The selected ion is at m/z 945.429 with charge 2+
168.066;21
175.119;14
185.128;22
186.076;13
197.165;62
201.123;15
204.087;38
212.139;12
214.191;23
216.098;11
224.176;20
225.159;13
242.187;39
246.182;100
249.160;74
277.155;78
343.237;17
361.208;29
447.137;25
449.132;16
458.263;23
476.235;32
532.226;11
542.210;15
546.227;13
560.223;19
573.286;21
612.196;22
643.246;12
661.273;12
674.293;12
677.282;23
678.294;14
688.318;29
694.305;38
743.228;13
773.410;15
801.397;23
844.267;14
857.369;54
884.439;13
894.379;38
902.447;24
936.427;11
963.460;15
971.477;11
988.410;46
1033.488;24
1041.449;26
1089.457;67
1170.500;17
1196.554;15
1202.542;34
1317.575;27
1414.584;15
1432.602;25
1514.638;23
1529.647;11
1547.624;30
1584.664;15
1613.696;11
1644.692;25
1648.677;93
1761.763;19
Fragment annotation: 246.182 = y(2), 361.208 = y(3), 476.235 = y(4), 694.305 = y(5), 857.369 = y(6), 988.410 = y(7), 1089.457 = y(8), 1202.542 = y(9), 1317.575 = y(10), 1432.602 = y(11), 1547.624 = y(12), 1648.677 = y(13), 1761.763 = y(14), 242.187 = b(2), 343.237 = b(3), 458.263 = b(4), 573.286 = b(5), 688.318 = b(6), 801.397 = b(7), 902.447 = b(8), 1033.488 = b(9), 1196.554 = b(10), 1529.647 = b(12), 677.282 = y(5)-NH3, 1414.584 = y(11)-H2O, 224.176 = b(2)-H2O, 225.159 = b(2)-NH3, 884.439 = b(8)-H2O, 214.191 = a(2), 773.410 = a(7), 936.427 = precursor-H2O++, 447.137 = TDDD internal, 449.132 = W[Dioxidation]DD internal, 612.196 = YW[Dioxidation]DD internal
Leading candidate: KITDDDLTMYW[Dioxidation]DDVK 0.90
Mods: dioxidation on W11
Elemental formula: C82H124N18O31S
Matched intensity: 60%
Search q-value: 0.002
Precursor neutral mass: 1888.843 Da
Residues the ladder does not order: V14-K15

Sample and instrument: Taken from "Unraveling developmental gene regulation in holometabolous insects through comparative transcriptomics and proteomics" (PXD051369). The specimen is from Bombyx mori. Recorded for this sample: material: whole animal; time: egg, freshly laid (white); stage: egg. The protease here was trypsin. Instrument: Orbitrap Exploris 480 (fragmentation by HCD).